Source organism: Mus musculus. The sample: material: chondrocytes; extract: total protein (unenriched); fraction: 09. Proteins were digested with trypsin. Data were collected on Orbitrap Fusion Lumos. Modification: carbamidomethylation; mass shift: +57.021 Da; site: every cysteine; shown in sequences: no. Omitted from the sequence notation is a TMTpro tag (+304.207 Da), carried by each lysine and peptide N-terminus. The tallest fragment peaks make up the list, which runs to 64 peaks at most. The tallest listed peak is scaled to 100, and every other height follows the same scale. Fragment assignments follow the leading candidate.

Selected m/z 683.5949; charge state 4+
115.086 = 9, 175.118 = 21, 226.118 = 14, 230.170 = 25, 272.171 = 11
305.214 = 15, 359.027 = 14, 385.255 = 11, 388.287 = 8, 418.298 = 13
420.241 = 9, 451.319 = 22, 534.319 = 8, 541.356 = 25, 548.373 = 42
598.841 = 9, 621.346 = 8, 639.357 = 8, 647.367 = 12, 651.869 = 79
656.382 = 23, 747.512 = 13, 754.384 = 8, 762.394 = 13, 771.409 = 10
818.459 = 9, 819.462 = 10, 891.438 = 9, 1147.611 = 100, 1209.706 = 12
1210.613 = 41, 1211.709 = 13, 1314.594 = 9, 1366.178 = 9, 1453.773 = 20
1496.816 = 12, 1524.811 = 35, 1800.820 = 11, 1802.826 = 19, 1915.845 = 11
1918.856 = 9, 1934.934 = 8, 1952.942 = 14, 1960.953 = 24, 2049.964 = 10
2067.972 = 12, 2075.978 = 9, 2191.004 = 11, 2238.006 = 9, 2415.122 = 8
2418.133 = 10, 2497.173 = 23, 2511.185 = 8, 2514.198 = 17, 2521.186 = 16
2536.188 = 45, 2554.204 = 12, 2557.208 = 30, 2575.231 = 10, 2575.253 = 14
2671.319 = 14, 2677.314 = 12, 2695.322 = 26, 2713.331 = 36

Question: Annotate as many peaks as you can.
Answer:
175.12,y1
272.17,y2
305.21,intact tag
385.26,y3
418.30,b1
541.36,y4
639.36,y5-NH3
647.37,b4
656.38,y5
754.38,y6-NH3
762.39,b5
771.41,y6
891.44,b6
1366.18,precursor^2+
1952.94,y16-NH3
1960.95,b15
2067.97,y17-NH3
2075.98,b16
2191.00,b17

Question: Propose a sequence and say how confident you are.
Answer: LGGDDEERESSLRPDDDRIPR (99%)

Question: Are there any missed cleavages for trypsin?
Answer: The count is 2, after R8 and R18.

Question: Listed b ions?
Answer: b1, b4, b5, b6, b15, b16 and b17.

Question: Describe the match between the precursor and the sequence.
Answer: Theory gives m/z 683.5946; the error is then +0.4 ppm.